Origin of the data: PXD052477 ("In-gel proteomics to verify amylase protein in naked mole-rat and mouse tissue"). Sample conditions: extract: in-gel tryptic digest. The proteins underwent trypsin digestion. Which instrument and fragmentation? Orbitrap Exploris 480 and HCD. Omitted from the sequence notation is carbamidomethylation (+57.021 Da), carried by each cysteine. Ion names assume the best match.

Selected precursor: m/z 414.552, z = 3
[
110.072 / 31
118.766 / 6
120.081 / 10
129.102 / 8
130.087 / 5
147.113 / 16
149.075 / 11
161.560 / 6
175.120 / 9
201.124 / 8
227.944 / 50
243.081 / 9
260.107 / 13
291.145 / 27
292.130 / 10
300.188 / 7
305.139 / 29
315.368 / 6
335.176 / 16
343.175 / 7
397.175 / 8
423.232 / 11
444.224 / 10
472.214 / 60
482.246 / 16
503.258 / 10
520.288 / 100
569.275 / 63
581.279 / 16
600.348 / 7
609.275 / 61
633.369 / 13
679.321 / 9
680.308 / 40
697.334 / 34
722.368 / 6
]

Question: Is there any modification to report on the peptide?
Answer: None to report.

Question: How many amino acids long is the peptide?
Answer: 10 amino acid residues.

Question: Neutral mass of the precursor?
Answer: 1240.634 Da, which is the difference m/z − 1.00728 multiplied by 3.

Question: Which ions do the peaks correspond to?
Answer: 175.120 [y1], 423.232 [y3], 520.288 [y4], 633.369 [y5], 343.175 [b3], 472.214 [b4], 609.275 [b5], 305.139 [b5++], 722.368 [b6], 503.258 [y4-NH3], 581.279 [a5], 110.072 [immonium H], 120.081 [immonium F]

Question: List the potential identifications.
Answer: {"RGEEHLPTFR": "99%"}
Further peaks fit a co-eluting peptide: MQSFGMK (2+, m/z 414.69): 147.113 [y1], 260.107 [b2], 335.176 [y3], 482.246 [y4], 569.275 [y5], 697.334 [y6]